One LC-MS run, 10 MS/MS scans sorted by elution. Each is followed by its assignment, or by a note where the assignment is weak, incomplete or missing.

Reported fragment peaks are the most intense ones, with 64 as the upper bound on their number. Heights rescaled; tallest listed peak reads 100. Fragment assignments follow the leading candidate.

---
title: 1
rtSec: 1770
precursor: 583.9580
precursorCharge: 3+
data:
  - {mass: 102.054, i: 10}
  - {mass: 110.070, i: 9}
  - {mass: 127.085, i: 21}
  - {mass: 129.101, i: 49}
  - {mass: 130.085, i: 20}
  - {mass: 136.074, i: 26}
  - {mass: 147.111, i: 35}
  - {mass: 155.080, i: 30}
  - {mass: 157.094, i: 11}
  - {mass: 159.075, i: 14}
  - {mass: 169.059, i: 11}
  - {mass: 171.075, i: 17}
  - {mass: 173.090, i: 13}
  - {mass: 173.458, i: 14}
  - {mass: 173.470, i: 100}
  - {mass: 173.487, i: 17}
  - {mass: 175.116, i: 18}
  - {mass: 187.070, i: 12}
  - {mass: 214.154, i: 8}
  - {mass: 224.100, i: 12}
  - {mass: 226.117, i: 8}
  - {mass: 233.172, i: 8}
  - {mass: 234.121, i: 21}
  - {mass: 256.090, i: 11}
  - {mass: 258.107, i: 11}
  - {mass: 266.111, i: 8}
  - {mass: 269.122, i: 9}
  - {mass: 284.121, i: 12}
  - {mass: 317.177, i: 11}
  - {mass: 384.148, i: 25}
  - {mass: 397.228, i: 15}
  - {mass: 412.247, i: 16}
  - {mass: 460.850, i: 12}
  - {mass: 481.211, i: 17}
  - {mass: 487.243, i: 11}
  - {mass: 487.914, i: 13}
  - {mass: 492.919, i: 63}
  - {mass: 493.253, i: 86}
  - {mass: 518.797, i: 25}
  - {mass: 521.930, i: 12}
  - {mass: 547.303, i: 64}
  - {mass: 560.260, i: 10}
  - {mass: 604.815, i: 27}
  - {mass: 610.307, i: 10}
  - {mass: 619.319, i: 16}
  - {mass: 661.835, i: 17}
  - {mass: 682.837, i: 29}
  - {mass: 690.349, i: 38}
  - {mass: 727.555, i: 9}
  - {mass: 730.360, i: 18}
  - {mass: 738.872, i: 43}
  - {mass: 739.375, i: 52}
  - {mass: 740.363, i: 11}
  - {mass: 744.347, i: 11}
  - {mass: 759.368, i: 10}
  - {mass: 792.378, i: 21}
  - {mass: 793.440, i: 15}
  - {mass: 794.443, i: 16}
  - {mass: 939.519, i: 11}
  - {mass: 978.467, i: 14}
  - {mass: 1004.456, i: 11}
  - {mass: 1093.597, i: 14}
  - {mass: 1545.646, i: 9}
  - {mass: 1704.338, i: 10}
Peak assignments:
- 147.111: y_1+ +K
- 939.519: y_10+
- 518.797: y_11++ +P
- 1093.597: y_12+ +G
- 547.303: y_12++
- 604.815: y_13++ +D
- 661.835: y_14++ +N
- 690.349: y_15++ +G
- 738.872: y_16++ +P
- 492.919: y_16+++
- 521.930: y_17+++ +S
- 187.070: b_2+ +EG
- 129.101: y_1-H2O+
- 130.085: y_1-NH3+
- 730.360: y_16-NH3++
- 169.059: b_2-H2O+
- 256.090: b_3-H2O+
- 102.054: a_1+
- 159.075: a_2+
- 269.122: internal PGN
- 384.148: internal PGND
- 493.253: y_16+++ M+1
- 739.375: y_16++ M+1
Candidates:
1) EGSPGNDGPPGRP(ox)GAAGLK [very weak]
2) EGSPGNDGPP(ox)GRPGAAGLK [very weak]
The doubt is over which residue is modified.

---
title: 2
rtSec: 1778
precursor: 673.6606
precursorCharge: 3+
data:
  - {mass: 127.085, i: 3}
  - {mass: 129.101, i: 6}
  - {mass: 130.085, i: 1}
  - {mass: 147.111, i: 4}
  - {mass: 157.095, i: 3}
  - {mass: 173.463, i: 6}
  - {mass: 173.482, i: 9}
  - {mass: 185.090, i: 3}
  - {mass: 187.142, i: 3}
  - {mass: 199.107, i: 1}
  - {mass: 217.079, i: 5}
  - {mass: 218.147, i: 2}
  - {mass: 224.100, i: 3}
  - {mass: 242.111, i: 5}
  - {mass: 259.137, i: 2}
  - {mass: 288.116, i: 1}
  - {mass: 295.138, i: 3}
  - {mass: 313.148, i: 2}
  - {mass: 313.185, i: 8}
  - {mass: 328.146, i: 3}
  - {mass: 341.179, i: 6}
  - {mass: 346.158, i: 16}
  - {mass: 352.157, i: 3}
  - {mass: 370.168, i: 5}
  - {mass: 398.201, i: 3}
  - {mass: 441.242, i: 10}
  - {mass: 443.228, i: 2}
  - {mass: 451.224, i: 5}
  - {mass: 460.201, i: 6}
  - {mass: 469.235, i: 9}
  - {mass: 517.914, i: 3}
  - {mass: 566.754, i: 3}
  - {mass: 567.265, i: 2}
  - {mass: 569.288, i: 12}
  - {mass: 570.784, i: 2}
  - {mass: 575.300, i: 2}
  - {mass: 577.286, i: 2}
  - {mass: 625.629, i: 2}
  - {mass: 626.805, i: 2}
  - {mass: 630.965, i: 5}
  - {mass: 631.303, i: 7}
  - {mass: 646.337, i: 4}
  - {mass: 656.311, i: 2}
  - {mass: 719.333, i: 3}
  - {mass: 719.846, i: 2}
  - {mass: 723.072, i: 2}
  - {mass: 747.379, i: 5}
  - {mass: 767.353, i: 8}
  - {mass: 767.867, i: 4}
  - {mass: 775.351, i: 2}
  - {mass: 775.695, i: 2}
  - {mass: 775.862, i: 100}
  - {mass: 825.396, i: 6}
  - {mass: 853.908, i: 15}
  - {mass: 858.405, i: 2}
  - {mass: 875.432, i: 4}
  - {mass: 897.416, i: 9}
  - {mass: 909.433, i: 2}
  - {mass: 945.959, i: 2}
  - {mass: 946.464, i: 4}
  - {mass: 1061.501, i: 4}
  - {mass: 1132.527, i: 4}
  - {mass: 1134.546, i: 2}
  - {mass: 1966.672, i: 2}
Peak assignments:
- 569.288: y_12++
- 626.805: y_13++ +D
- 719.333: y_15++ +GQ
- 775.862: y_16++ +P(ox)
- 825.396: y_17++ +V
- 853.908: y_18++ +G
- 897.416: y_19++ +S
- 945.959: y_20++ +P
- 630.965: y_20+++
- 313.148: b_4+
- 370.168: b_5+ +G
- 469.235: b_6+ +V
- 767.353: b_9+ +P(ox)GQ
- 295.138: b_4-H2O+
- 352.157: b_5-H2O+
- 451.224: b_6-H2O+
- 441.242: a_6+
- 129.101: internal GV-CO
- 157.095: internal GV
- 185.090: internal PS
- 224.100: internal GPS-H2O
- 242.111: internal GPS
- 341.179: internal PSGV
- 398.201: internal VP(ox)GQ
- 631.303: y_20+++ M+1
- 946.464: y_20++ M+1
Candidates:
1) AGPSGVP(ox)GQDGRP(ox)GPP(ox)GPAGSR [very weak]

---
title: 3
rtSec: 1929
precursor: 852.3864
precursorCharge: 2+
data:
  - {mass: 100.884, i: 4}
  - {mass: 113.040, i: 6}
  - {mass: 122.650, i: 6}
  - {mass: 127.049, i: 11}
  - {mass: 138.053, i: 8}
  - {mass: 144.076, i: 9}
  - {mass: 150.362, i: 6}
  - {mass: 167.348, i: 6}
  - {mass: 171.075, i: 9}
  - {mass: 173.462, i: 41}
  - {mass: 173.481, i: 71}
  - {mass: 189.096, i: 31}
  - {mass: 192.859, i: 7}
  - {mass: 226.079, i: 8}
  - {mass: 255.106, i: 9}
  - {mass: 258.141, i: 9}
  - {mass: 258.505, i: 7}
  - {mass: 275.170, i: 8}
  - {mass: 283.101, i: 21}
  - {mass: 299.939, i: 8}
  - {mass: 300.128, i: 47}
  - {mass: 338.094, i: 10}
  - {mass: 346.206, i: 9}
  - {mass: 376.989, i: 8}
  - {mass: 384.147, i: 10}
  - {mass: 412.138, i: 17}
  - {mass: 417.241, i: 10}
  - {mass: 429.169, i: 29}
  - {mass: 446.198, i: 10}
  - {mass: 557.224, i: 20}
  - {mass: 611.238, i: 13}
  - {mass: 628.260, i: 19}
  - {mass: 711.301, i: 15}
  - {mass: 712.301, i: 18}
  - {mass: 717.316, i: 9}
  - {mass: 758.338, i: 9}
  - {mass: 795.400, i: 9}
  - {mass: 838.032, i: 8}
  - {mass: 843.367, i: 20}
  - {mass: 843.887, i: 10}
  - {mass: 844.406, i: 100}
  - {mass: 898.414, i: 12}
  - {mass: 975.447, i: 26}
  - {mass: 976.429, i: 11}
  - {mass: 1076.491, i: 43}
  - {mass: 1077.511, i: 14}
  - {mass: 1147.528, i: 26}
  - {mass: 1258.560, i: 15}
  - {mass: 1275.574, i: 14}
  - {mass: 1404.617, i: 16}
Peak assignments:
- 275.170: y_2+ +QK
- 346.206: y_3+ +A
- 417.241: y_4+ +A
- 844.406: y_8+
- 975.447: y_9+ +M
- 1076.491: y_10+ +T
- 1147.528: y_11+ +A
- 1275.574: y_12+ +Q
- 1404.617: y_13+ +E
- 300.128: b_2+ +(cam)-NQ
- 429.169: b_3+ +E
- 557.224: b_4+ +Q
- 628.260: b_5+ +A
- 258.141: y_2-NH3+
- 1258.560: y_12-NH3+
- 758.338: y_14-NH3++
- 283.101: b_2-NH3+
- 412.138: b_3-NH3+
- 611.238: b_5-NH3+
- 711.301: b_6-H2O+
- 144.076: a_1+
- 843.367: p-H2O++
Candidates:
1) (cam)-NQEQATMPDNTAAQK [weak]

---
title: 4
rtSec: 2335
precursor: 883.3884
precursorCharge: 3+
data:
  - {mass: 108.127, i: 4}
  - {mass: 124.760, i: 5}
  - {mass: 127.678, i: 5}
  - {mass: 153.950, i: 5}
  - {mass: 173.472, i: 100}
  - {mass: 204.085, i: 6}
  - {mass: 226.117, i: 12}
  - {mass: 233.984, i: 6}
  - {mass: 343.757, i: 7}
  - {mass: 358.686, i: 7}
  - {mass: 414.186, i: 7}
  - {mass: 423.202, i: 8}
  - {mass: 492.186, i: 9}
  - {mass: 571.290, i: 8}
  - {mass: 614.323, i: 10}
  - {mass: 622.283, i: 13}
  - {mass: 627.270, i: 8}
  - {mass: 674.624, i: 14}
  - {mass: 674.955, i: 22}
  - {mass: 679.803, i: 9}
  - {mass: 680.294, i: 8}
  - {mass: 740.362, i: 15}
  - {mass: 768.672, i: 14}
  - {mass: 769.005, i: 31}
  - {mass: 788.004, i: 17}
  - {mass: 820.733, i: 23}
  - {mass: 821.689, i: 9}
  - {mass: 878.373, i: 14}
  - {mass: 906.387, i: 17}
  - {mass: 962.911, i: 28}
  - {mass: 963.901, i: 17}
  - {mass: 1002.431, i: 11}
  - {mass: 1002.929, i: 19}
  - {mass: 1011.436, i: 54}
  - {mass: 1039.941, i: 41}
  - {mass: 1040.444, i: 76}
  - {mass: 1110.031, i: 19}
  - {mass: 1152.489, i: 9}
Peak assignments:
- 614.323: y_6+
- 622.283: y_12++
- 906.387: y_18++
- 962.911: y_19++ +P(ox)
- 1011.436: y_20++ +P
- 1039.941: y_21++ +G
- 627.270: b_7+
- 1002.431: y_20-H2O++
- 1002.929: y_20-NH3++
- 1040.444: y_21++ M+1
Candidates:
1) GETGPQGPP(ox)GPP(ox)GEDGERGDDGEVGPR [very weak]

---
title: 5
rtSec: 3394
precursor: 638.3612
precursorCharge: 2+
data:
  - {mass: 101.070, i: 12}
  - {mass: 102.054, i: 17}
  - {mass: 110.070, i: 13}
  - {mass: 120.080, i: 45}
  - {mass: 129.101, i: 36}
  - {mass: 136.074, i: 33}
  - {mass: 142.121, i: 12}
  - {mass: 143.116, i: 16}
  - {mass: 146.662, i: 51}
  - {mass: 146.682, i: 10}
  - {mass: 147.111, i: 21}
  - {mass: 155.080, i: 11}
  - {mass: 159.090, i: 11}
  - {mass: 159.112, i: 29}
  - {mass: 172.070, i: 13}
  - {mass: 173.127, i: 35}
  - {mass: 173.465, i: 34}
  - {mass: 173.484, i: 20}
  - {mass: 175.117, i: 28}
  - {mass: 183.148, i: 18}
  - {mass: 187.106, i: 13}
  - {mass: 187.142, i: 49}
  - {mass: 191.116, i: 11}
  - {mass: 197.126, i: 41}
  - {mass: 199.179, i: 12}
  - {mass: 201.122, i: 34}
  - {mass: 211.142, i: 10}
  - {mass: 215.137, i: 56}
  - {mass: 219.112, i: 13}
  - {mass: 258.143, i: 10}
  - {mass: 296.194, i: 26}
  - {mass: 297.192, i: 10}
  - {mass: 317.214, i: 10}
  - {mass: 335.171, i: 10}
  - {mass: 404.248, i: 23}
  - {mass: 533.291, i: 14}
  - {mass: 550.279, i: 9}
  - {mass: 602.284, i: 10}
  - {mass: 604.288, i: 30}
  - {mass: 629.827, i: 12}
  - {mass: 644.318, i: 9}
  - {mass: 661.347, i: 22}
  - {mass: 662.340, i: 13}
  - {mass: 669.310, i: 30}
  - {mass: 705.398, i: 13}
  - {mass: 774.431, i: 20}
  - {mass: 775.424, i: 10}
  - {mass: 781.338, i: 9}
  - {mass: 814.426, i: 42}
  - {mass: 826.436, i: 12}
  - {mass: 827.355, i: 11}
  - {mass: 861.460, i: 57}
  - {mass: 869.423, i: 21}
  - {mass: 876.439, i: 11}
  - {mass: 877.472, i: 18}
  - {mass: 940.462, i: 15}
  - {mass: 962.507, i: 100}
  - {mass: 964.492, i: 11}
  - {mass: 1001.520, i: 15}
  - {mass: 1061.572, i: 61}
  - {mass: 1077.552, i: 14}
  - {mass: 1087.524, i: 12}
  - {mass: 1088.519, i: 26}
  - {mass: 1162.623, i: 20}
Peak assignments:
- 147.111: y_1+ +K
- 317.214: y_3+ +GL
- 404.248: y_4+ +S
- 533.291: y_5+ +E
- 661.347: y_6+ +Q
- 774.431: y_7+ +L
- 861.460: y_8+ +S
- 962.507: y_9+ +T
- 1061.572: y_10+ +V
- 1162.623: y_11+ +T
- 215.137: b_2+ +LT
- 129.101: y_1-H2O+
- 644.318: y_6-NH3+
- 197.126: b_2-H2O+
- 296.194: b_3-H2O+
- 187.142: a_2+
- 258.143: internal SGL
- 101.070: Imm-Q
- 102.054: Imm-E
Candidates:
1) LTVTSLQESGLK [moderate]

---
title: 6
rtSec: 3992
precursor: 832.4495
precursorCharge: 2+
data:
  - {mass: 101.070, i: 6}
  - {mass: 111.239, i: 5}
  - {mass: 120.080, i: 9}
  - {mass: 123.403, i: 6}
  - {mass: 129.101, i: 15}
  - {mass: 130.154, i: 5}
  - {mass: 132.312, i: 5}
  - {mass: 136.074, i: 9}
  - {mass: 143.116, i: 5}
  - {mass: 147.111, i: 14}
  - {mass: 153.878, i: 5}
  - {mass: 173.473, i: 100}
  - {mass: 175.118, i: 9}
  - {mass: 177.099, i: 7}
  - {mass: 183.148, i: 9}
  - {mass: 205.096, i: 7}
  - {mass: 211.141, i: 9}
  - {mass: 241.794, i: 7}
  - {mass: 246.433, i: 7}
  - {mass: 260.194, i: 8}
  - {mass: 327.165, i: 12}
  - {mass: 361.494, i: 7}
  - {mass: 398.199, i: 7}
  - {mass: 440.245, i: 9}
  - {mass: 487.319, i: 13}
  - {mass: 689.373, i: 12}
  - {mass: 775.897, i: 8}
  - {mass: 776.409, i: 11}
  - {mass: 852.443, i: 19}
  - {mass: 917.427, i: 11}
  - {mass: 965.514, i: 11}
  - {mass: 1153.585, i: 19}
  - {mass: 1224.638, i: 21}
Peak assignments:
- 147.111: y_1+ +K
- 260.194: y_2+ +I
- 487.319: y_4+ +NI
- 689.373: y_6+ +SN(deam)
- 852.443: y_7+ +Y
- 965.514: y_8+ +L
- 1153.585: y_10+ +ST
- 1224.638: y_11+ +A
- 775.897: y_14++ +PTQ
- 211.141: b_2+ +LP
- 440.245: b_4+ +TQ
- 129.101: y_1-H2O+
- 183.148: a_2+
- 327.165: internal PTQ
- 398.199: internal PTQA
- 101.070: Imm-Q
- 136.074: Imm-Y
Candidates:
1) LPTQASTLYSN(deam)NIIK [strong]
Modified residues: deamidation on N11; Calculated mass: 1662.8829 Da; Bonds covered: 10 of 14

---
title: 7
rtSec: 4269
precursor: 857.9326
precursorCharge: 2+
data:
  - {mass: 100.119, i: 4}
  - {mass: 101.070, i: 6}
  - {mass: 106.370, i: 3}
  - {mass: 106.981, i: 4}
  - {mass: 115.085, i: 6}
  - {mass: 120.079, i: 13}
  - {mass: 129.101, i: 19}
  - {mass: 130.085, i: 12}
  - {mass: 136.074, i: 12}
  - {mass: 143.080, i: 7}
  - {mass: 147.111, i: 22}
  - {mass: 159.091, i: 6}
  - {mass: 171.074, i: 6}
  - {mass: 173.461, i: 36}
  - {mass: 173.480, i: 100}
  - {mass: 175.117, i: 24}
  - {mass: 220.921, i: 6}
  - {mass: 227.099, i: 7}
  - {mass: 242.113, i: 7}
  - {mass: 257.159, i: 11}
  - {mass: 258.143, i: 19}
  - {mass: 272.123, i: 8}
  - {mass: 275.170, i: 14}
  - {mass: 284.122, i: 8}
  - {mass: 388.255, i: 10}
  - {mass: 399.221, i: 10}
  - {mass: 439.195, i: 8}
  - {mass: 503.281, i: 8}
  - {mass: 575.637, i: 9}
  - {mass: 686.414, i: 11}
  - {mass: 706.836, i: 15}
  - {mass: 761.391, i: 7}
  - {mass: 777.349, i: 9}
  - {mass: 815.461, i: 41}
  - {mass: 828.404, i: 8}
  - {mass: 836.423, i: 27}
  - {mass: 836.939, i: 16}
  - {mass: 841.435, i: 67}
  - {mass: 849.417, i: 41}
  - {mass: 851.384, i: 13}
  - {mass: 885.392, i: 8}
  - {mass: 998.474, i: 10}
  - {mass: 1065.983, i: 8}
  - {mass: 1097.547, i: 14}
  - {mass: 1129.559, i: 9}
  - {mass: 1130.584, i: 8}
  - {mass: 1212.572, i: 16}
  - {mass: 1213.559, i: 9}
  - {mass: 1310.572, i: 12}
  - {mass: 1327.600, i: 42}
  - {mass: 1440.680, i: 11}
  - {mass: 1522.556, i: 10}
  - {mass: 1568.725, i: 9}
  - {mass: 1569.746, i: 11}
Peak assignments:
- 147.111: y_1+ +K
- 275.170: y_2+ +Q
- 388.255: y_3+ +L
- 503.281: y_4+ +D
- 143.080: b_1+ +(carb)-V
- 272.123: b_2+ +E
- 885.392: b_7+
- 998.474: b_8+ +L
- 1097.547: b_9+ +V
- 1212.572: b_10+ +D
- 1327.600: b_11+ +D
- 1440.680: b_12+ +L
- 1568.725: b_13+ +Q
- 129.101: y_1-H2O+
- 130.085: y_1-NH3+
- 257.159: y_2-H2O+
- 258.143: y_2-NH3+
- 1310.572: b_11-NH3+
- 115.085: a_1+
- 849.417: p-NH3++
- 101.070: Imm-Q
Candidates:
1) (carb)-VEVERDNLVDDLQK [strong]
Modified residues: carbamylation on the N-terminus; Calculated mass: 1713.8533 Da; Bonds covered: 9 of 13

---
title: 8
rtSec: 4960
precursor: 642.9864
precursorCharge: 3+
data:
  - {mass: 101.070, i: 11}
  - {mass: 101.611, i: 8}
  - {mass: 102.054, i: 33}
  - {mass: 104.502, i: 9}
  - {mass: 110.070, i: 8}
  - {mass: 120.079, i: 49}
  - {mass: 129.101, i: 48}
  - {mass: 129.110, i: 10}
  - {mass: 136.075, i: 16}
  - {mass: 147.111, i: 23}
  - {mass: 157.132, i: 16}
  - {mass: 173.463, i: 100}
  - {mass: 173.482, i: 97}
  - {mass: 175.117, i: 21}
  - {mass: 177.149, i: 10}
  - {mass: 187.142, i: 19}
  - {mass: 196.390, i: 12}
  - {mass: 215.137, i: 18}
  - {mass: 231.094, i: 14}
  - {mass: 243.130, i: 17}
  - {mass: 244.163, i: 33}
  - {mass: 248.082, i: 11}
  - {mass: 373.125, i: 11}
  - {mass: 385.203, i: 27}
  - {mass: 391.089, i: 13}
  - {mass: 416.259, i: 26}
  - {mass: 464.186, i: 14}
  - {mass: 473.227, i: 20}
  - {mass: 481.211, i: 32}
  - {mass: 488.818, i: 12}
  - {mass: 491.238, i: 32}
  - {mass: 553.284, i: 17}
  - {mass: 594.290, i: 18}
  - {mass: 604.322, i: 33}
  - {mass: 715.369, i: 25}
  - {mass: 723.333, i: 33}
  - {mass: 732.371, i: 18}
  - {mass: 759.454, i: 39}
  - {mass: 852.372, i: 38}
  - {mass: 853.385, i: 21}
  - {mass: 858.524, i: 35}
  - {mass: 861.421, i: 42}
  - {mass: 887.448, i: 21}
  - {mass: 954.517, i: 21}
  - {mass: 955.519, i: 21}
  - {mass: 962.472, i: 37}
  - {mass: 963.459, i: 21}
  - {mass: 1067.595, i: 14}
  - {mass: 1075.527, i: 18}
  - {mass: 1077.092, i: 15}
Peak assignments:
- 147.111: y_1+ +K
- 491.238: y_4+ +EQS
- 604.322: y_5+ +L
- 732.371: y_6+ +Q
- 861.421: y_7+ +E
- 962.472: y_8+ +T
- 481.211: b_4+
- 594.290: b_5+ +L
- 723.333: b_6+ +E
- 852.372: b_7+ +E
- 129.101: y_1-H2O+
- 473.227: y_4-H2O+
- 464.186: b_4-NH3+
- 101.070: Imm-Q
- 102.054: Imm-E
- 110.070: Imm-H
Candidates:
1) (carb)-HTQALEELTEQLEQSK [moderate]

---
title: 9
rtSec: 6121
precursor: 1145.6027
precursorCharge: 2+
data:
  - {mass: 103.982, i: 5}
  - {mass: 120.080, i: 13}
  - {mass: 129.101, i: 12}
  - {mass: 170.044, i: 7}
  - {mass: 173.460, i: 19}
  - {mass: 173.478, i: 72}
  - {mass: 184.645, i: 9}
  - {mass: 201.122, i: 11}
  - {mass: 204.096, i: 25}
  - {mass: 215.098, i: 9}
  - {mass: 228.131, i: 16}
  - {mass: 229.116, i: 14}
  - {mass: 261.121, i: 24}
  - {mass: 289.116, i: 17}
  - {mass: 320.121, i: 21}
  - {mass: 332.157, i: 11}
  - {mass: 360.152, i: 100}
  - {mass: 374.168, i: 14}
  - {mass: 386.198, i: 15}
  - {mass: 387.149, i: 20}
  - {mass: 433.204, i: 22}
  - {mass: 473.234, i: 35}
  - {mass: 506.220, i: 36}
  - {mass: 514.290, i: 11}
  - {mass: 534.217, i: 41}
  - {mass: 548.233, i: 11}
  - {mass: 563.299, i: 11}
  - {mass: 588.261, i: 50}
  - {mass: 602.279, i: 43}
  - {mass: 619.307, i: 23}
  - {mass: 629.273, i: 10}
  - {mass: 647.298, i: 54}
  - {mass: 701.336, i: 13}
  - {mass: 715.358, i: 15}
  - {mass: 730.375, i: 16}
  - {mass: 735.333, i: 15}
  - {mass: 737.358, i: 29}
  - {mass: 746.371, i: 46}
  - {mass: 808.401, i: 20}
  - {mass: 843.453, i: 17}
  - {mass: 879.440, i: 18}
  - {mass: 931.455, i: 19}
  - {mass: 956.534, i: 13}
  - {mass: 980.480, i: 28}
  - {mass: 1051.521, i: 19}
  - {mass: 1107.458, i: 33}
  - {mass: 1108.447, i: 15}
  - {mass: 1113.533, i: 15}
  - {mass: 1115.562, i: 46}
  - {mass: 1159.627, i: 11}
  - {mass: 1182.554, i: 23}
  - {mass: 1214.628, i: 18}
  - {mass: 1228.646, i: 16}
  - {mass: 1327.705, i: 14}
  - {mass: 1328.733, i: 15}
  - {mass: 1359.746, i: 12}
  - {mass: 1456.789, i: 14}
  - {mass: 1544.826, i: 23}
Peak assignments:
- 204.096: y_2+ +NA
- 1159.627: y_10+
- 1359.746: y_12+ +SL
- 1544.826: y_15+ +GGA
- 215.098: b_2+ +DV
- 387.149: b_4+ +DG
- 534.217: b_5+ +F
- 647.298: b_6+ +L
- 746.371: b_7+ +V
- 931.455: b_10+ +GGA
- 1113.533: b_12-H2O+
- 808.401: b_16-NH3++
- 506.220: a_5+
- 619.307: a_6+
- 320.121: internal DGF
- 374.168: internal PEF
- 433.204: internal DGFL
- 602.279: internal PEFID
- 715.358: internal PEFIDI
- 120.080: Imm-F
Candidates:
1) DVDGFLVGGASLKPEFIDIINA [strong]
Modified residues: none; Calculated mass: 2289.1893 Da; Bonds covered: 8 of 21; Species: Labeo rohita

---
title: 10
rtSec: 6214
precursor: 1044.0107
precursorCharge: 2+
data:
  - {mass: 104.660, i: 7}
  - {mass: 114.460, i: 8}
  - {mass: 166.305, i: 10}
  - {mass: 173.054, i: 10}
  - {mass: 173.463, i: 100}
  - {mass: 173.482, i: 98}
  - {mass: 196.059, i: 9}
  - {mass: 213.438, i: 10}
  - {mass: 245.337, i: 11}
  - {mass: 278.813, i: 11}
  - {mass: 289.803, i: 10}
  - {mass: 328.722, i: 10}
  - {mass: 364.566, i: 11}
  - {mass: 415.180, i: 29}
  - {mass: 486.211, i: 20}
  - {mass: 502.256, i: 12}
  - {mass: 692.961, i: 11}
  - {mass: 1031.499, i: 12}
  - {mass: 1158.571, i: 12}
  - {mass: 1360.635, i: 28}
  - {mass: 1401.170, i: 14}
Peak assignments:
- 1031.499: y_8+
- 1360.635: y_11+ +SEL
- 173.054: b_1+ +(carb)-E
- 415.180: b_3+ +LE
- 486.211: b_4+ +A
Candidates:
1) (carb)-ELEAQLSELQEDLELER [weak]

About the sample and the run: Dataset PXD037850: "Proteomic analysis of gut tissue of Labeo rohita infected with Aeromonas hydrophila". The sample is from Labeo rohita. Recorded for this sample: material: intestine tissue; treatment: vehicle (PBS injection); time: 48 hours post infection. Digested with trypsin. Precursors were fragmented using HCD; instrument: Orbitrap Fusion.